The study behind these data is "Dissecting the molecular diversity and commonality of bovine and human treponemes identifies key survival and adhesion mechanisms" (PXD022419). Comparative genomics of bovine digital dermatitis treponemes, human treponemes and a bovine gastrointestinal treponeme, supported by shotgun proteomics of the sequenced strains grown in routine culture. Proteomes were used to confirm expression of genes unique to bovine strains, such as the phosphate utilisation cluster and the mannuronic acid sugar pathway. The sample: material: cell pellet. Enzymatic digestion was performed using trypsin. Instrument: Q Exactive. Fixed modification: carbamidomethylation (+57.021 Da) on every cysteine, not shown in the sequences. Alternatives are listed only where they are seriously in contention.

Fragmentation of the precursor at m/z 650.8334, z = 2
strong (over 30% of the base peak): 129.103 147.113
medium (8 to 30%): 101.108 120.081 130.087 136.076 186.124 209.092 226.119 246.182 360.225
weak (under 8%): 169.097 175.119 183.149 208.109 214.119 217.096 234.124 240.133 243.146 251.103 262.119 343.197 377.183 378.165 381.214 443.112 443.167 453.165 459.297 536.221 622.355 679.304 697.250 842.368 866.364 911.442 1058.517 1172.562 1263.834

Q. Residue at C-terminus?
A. K (lysine).

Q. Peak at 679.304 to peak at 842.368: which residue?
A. The spacing of 163.064 matches tyrosine (Y), whose residue mass is 163.063.

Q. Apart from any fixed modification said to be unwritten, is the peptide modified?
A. No modification to report.

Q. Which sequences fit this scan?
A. KNFSSDYVNVK
Estimated probability: 0.99

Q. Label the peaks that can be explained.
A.
* 101.108 = a1
* 120.081 = Imm-F
* 129.103 = y1-H2O
* 130.087 = y1-NH3
* 136.076 = Imm-Y
* 147.113 = y1
* 186.124 = int VN-CO
* 214.119 = int VN
* 226.119 = b2-NH3
* 234.124 = int NF-CO
* 243.146 = b2
* 246.182 = y2
* 262.119 = int NF
* 343.197 = y3-NH3
* 360.225 = y3
* 377.183 = int YVN
* 378.165 = int DYV
* 453.165 = int SSDY
* 459.297 = y4
* 622.355 = y5
* 679.304 = b6
* 842.368 = b7
* 911.442 = y8
* 1058.517 = y9
* 1172.562 = y10

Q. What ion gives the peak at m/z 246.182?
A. m/z 246.182: y2, the last 2 residues (VK), charge 1+.

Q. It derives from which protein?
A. phosphoserine phosphatase (FUT82_00625, A0A0B7GUH7, Treponema phagedenis), residues 112 to 122.

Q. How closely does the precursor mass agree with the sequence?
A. Theoretical m/z 650.8302; mass error +4.9 ppm.

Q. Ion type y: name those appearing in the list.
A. y1, y2, y3, y4, y5, y8, y9 and y10.